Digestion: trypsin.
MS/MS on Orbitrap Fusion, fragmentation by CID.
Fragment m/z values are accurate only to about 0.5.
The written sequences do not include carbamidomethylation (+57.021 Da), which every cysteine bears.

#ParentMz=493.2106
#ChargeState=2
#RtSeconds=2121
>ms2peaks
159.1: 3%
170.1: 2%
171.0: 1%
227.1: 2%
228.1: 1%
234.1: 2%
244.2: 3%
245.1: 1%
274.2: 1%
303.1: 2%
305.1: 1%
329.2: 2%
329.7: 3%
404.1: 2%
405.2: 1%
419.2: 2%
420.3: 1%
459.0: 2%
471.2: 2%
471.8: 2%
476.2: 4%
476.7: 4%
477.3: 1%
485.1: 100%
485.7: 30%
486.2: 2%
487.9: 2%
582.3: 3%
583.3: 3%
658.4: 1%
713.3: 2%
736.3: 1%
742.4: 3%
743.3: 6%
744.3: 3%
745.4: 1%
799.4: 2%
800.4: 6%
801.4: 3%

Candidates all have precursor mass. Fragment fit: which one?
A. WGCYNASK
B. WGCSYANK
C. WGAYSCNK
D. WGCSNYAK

Final answer: A, WGCYNASK.

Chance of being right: 0.99
Identified fragments: y2 234.1, y5 582.3, y6 742.4, b2 244.2, b2-NH3 227.1, precursor-NH3^2 485.1